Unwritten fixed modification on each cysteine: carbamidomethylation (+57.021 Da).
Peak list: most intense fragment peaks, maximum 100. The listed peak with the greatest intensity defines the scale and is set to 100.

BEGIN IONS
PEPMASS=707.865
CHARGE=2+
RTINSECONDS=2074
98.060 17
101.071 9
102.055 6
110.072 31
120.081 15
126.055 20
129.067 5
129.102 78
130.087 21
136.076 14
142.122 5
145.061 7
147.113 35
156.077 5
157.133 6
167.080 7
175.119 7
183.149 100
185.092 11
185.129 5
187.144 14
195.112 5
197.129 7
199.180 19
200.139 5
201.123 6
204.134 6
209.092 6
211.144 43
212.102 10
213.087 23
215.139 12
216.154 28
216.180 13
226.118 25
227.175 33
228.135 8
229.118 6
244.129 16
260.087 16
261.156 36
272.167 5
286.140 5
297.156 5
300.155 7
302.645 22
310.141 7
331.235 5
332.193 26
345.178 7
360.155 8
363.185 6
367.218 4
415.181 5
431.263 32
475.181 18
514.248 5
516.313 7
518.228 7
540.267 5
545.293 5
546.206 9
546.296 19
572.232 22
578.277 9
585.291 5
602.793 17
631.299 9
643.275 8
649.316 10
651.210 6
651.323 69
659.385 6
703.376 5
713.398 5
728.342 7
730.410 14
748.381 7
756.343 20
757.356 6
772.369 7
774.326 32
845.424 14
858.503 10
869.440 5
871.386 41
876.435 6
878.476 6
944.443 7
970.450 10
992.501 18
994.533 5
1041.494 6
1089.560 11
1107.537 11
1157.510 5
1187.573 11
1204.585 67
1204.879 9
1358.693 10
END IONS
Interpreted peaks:
- F immonium, 120.08
- y1-H2O, 129.10
- y1-NH3, 130.09
- y1, 147.11
- int AL-CO, 157.13
- a2, 183.15
- int PD-CO, 185.09
- int AL, 185.13
- int PP, 195.11
- int LD-CO, 201.12
- b2, 211.14
- int PD, 213.09
- int LD, 229.12
- y2-NH3, 244.13
- y2, 261.16
- int DVA, 286.14
- int DAL, 300.16
- int PPD, 310.14
- y3, 332.19
- int PDF, 360.16
- int DALD, 415.18
- y4, 431.26
- int PDFD, 475.18
- y5, 546.30
- int PPDFD, 572.23
- y11^2, 602.79
- int PPDFDA, 643.28
- y12^2, 651.32
- y7, 730.41
- y8, 845.42
- b8, 869.44
- y9, 992.50
- y10, 1107.54
- y11-NH3, 1187.57
- y11, 1204.59
Rank 1: LPPDFDALDVANK (confidence 0.99)
Backbone bonds with an ion: 11 of 12
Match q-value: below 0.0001
Taxon: Echinococcus multilocularis
Observed mass: 1413.715 Da
Looks chimeric with: ITTTDKLGTALEQVASQSEK/3 at m/z 707.37, with b2 215.14, y3 363.19, y5 578.28, y6 649.32, y7 748.38

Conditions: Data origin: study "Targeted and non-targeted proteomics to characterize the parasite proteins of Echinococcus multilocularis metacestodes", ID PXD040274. In terms of species, the sample is from Echinococcus multilocularis. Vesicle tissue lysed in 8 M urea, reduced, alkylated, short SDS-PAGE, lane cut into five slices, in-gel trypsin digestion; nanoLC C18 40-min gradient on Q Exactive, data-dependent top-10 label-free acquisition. The sample: material: metacestode vesicle tissue; method: nanoLC C18, Q Exactive, data-dependent label-free. Proteolysis was carried out with trypsin. Acquired with HCD fragmentation.